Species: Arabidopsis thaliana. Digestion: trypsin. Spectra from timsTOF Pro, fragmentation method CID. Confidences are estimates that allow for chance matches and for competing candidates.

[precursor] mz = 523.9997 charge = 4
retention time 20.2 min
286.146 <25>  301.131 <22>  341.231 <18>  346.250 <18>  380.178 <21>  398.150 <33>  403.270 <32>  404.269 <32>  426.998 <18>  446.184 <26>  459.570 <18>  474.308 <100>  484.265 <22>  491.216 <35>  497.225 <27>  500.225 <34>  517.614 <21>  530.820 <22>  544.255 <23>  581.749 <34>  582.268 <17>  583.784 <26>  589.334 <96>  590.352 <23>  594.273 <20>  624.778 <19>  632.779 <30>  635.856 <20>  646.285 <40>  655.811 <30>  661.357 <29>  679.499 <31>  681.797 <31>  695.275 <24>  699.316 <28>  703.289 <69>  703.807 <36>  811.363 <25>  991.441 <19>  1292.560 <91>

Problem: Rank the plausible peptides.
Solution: HYYTRYDYENVDAGKAK (99%)

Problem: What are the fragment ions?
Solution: 301.131 (b2); 346.250 (y3); 403.270 (y4); 446.184 (b3-H2O); 474.308 (y5); 491.216 (b7-H2O^2); 500.225 (b7^2); 581.749 (b8^2); 589.334 (y6); 646.285 (b9^2); 703.289 (b10^2)